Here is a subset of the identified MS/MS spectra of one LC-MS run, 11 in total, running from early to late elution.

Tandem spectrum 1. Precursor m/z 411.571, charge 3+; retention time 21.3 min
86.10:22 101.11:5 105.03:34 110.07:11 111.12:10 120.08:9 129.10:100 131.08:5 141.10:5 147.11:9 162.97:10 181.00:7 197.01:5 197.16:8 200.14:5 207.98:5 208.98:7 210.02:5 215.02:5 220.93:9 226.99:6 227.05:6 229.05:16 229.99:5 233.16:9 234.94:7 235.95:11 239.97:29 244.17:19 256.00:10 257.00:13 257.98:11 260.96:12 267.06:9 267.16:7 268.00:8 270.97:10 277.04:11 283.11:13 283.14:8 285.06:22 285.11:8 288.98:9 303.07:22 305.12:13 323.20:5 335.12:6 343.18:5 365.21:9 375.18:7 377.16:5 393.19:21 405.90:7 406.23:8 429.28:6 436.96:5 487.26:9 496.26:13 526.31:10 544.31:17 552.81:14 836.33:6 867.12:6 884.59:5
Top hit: KIFDGKDGKPK - 99%
Modified residues: none; Share of listed intensity explained: 33%; Cleavages seen: 7 of 10; Precursor neutral mass: 1231.691 Da
Annotated peaks:
129.10  y1-H2O
86.10  immonium L/I
244.17  y2
544.31  y5
552.81  y10++
496.26  y9++
147.11  y1
120.08  immonium F
365.21  y7++
487.26  b4-NH3
405.90  precursor-NH3+++
429.28  y4
101.11  a1

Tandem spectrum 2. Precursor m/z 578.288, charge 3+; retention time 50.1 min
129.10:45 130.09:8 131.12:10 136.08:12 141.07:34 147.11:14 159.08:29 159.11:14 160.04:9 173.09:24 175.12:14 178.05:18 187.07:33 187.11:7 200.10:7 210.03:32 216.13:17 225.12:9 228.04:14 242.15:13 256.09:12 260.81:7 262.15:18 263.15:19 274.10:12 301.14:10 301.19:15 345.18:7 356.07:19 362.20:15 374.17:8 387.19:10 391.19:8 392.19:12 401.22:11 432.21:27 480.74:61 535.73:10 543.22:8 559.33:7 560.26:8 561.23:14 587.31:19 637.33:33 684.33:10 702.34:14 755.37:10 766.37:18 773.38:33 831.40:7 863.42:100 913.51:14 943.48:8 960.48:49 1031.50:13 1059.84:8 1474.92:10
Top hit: ADSVSKNAPPEFQNTK - 99%
Modified residues: none; Share of listed intensity explained: 61%; Cleavages seen: 10 of 15; Source protein: Oxygen-evolving enhancer protein 1-1, chloroplastic (PSBO1, P23321); Species: Arabidopsis thaliana; Precursor neutral mass: 1731.842 Da
Annotated peaks:
863.42  y7
480.74  y8++
960.48  y8
129.10  y1-H2O
187.07  b2
637.33  y5
773.38  b8
159.08  a2
432.21  y7++
173.09  y3-NH3++
766.37  y6
216.13  int SK
362.20  y3
702.34  b7
147.11  y1
159.11  int SV-CO
1031.50  y9
256.09  b3-H2O
274.10  b3
387.19  b8++
755.37  b8-H2O
684.33  b7-H2O
130.09  y1-NH3
374.17  int PEF
831.40  y15++
345.18  y3-NH3
187.11  int SV

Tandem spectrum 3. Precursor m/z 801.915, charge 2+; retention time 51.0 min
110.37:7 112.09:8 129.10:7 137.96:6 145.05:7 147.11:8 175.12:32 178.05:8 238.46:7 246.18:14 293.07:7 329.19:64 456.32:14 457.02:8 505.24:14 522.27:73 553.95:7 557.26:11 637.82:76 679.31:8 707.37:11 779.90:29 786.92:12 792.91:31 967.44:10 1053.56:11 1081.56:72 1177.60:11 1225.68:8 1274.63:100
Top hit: ATRPPLQSTEPYSR - 90%
Modified residues: none; Share of listed intensity explained: 74%; Cleavages seen: 4 of 13; Precursor neutral mass: 1601.815 Da
Annotated peaks:
1274.63  y11
637.82  y11++
522.27  y4
1081.56  b10
329.19  b3
175.12  y1
792.91  precursor-H2O++
505.24  y4-NH3
707.37  y12-NH3++
1053.56  a10
967.44  y8
112.09  immonium R-NH3

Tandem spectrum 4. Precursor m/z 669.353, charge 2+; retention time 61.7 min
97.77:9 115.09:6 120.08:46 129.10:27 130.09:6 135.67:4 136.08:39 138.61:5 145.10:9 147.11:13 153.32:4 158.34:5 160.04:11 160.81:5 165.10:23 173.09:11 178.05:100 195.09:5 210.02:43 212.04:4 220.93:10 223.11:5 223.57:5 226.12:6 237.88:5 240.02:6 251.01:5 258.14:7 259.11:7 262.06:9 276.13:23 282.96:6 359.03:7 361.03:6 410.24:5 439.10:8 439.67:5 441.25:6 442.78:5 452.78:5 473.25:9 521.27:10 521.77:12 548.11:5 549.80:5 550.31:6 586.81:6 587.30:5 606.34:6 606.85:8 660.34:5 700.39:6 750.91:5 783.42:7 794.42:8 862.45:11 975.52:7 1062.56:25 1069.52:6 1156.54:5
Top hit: FQSLSEKLEEK - 99%
Modified residues: none; Share of listed intensity explained: 28%; Cleavages seen: 5 of 10; Precursor neutral mass: 1336.691 Da
Annotated peaks:
120.08  immonium F
129.10  y1-H2O
1062.56  b9
276.13  b2
147.11  y1
862.45  y7
259.11  b2-NH3
258.14  y2-H2O
975.52  y8
130.09  y1-NH3
586.81  y10-H2O++
660.34  precursor-H2O++
587.30  b10-H2O++

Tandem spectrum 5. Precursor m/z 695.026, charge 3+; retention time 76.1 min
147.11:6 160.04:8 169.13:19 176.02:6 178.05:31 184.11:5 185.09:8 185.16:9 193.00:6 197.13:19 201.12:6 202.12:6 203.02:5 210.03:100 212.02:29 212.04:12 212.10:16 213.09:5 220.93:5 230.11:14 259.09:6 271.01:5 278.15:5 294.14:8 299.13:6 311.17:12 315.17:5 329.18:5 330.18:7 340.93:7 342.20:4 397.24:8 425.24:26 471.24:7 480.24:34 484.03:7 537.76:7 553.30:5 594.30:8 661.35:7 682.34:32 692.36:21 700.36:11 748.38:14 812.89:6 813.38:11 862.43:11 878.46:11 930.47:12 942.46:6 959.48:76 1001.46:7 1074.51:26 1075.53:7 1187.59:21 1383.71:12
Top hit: QTVIEEPVIDPNSGEKAEK - 99%
Modified residues: none; Share of listed intensity explained: 61%; Cleavages seen: 10 of 18; Precursor neutral mass: 2082.056 Da
Annotated peaks:
959.48  y9
480.24  y9++
682.34  b6-H2O
425.24  b4-NH3
1074.51  y10
1187.59  y11
692.36  y13++
197.13  int PV
169.13  int PV-CO
212.10  b2-H2O
748.38  y7
230.11  b2
311.17  b3-H2O
1383.71  y13
700.36  b6
862.43  y8
878.46  b8-H2O
594.30  y11++
537.76  y10++
471.24  y9-H2O++
661.35  y6
812.89  y15-NH3++
942.46  y9-NH3
259.09  int EE
147.11  y1
201.12  int TV
202.12  a2
299.13  int PNS
329.18  b3
553.30  b5-H2O
315.17  int GEK
213.09  b2-NH3
342.20  int VIE

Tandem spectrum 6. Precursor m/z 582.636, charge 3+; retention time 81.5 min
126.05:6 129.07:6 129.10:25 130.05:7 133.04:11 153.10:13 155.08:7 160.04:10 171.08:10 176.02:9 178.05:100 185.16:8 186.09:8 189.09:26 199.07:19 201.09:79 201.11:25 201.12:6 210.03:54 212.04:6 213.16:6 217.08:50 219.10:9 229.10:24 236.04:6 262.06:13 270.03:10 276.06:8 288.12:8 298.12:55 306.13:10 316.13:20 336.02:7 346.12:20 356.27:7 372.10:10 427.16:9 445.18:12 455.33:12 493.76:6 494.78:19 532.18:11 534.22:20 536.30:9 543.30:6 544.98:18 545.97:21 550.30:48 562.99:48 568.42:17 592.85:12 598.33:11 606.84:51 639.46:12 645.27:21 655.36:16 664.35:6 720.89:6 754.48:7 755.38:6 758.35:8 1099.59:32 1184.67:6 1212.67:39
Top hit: KKVVIADC(cam)GQLPMSEA - 99%
Modified residues: carbamidomethylation on C8; Share of listed intensity explained: 44%; Cleavages seen: 11 of 15; Source protein: Photosynthetic NDH subunit of lumenal location 5, chloroplastic (PNSL5, Q9ASS6); Species: Arabidopsis thaliana; Precursor neutral mass: 1744.886 Da
Annotated peaks:
201.09  y2-H2O
298.12  int PMS-H2O
606.84  b11++
550.30  b10++
1212.67  b11
1099.59  b10
129.10  b2++
346.12  int C(cam)GQ
316.13  int PMS
534.22  y5
568.42  b5
655.36  b12++
445.18  int PMSE
639.46  b6
455.33  b4
133.04  immonium C(cam)
598.33  b11-NH3++
306.13  y3
219.10  y2
288.12  y3-H2O
754.48  b7
356.27  b3
720.89  b13++

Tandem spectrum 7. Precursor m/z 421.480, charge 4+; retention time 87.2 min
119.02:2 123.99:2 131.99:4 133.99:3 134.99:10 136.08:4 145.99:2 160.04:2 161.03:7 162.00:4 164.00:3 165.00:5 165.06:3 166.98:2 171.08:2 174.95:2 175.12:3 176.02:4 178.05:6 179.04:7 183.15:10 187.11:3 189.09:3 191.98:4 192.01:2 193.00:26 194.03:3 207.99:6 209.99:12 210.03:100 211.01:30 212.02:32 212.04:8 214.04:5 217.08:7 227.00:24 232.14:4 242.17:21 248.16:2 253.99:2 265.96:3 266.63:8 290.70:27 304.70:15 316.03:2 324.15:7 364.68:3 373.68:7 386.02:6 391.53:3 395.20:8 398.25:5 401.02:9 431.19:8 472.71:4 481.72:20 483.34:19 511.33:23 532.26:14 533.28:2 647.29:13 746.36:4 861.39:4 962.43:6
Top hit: ALRGLPITDVDHYGR - 99%
Modified residues: none; Share of listed intensity explained: 30%; Cleavages seen: 11 of 14; Precursor neutral mass: 1681.891 Da
Annotated peaks:
511.33  b5
481.72  y8++
483.34  a5
304.70  b6++
532.26  y4
647.29  y5
266.63  y4++
395.20  y3
431.19  y7++
373.68  y6++
324.15  y5++
962.43  y8
398.25  b4
861.39  y7
232.14  y2
746.36  y6
472.71  y8-H2O++
136.08  immonium Y
175.12  y1
364.68  y6-H2O++
391.53  y10+++

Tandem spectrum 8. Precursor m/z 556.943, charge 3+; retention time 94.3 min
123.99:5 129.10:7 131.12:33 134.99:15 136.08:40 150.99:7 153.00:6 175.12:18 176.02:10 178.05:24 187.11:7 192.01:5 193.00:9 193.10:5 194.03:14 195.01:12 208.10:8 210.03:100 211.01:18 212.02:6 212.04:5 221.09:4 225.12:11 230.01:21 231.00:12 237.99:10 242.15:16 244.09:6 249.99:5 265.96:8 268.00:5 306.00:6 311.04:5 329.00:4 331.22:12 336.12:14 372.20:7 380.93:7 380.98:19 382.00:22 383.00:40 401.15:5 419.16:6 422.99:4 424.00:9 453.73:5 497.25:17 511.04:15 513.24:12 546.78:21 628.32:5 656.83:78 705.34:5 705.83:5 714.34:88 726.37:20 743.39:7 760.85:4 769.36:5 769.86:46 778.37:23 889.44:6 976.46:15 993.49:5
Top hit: LQDGYVSYPWERR - 99%
Modified residues: none; Share of listed intensity explained: 49%; Cleavages seen: 10 of 12; Precursor neutral mass: 1667.807 Da
Annotated peaks:
714.34  y11++
656.83  y10++
769.86  y12-NH3++
136.08  immonium Y
778.37  y12++
546.78  y8++
726.37  y5-NH3
175.12  y1
497.25  y7++
242.15  b2
976.46  y7-NH3
336.12  int DGY
331.22  y2
225.12  b2-NH3
372.20  y5++
743.39  y5
187.11  int VS
889.44  y6-NH3
244.09  int QD
993.49  y7
453.73  y6++
769.36  y12-H2O++
193.10  int GY-CO
628.32  y9++
705.83  y11-NH3++
705.34  y11-H2O++
221.09  int GY

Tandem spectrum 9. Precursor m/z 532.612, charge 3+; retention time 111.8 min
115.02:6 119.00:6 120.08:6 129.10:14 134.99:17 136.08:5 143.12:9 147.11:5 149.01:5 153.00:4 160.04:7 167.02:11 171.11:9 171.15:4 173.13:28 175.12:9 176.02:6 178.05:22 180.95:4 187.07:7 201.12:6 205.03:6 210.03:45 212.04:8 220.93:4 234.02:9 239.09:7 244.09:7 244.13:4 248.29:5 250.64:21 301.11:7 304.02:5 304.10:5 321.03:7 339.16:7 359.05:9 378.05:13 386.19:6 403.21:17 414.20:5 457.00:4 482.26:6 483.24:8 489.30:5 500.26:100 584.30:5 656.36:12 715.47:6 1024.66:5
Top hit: GLDQGILGGEGVPPMR - 90%
Modified residues: none; Share of listed intensity explained: 40%; Cleavages seen: 7 of 15; Source protein: Photosynthetic NDH subunit of lumenal location 4, chloroplastic (PNSL4, Q9SCY3); Species: Arabidopsis thaliana; Precursor neutral mass: 1594.814 Da
Annotated peaks:
500.26  y4
250.64  y4++
403.21  y3
656.36  y6
171.11  b2
175.12  y1
143.12  a2
483.24  y4-NH3
244.09  int GGE
301.11  int DQG
482.26  y4-H2O
584.30  b6
414.20  b4

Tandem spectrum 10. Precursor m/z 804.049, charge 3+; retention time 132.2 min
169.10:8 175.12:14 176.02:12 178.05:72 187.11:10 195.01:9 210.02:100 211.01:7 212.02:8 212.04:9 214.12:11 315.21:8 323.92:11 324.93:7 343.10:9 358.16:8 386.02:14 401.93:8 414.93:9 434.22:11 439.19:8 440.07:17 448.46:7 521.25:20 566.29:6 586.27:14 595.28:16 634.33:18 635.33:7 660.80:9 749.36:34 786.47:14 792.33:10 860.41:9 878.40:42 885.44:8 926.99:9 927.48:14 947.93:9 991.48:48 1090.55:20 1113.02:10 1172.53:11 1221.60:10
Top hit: QAANAKEFAEEMVLEDISMQR - 90%
Modified residues: none; Share of listed intensity explained: 41%; Cleavages seen: 9 of 20; Source protein: V-type proton ATPase subunit D (VHA-D, Q9XGM1); Species: Arabidopsis thaliana; Precursor neutral mass: 2409.125 Da
Annotated peaks:
991.48  y8
878.40  y7
749.36  y6
521.25  y4
1090.55  y9
634.33  y5
595.28  b11++
175.12  y1
586.27  b11-H2O++
434.22  y3
1172.53  b11-NH3
1221.60  y10
860.41  y7-H2O
660.80  b12++
439.19  b5-NH3
358.16  int LED

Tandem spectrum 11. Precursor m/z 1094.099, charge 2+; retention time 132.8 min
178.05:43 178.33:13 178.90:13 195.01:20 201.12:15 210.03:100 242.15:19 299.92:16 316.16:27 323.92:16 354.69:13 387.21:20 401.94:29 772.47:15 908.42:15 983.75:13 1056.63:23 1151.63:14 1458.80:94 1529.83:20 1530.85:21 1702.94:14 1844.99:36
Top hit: AAVTPAFAPAYAGINGLGVSLAR - 90%
Modified residues: none; Share of listed intensity explained: 38%; Cleavages seen: 6 of 22; Precursor neutral mass: 2186.183 Da
Annotated peaks:
1458.80  y15
1844.99  y19
316.16  int PAF
1056.63  y11
1529.83  y16
242.15  b3
772.47  y8

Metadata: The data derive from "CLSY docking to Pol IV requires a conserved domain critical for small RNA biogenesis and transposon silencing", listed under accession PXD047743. In terms of species, the sample is from Arabidopsis thaliana. Immunoprecipitation and mass spectrometry of Pol IV complexes from Arabidopsis flowers. NRPD1-3xFLAG variants (wild type, CYC to AAA, YPMF to AAAA) were expressed in nrpd1-3 mutants to test association with CLSY proteins. Non-transgenic wild type controls were used for CLSY IPs. Flower tissue immunoprecipitation, methanol/ammonium acetate precipitation, reduction, alkylation, trypsin digestion; Easy-nanoLC-1000 coupled to Q-Exactive Plus, data-dependent acquisition, 160 min gradient. Conditions of this sample: material: flowers, immunoprecipitated. The enzyme used for digestion was trypsin.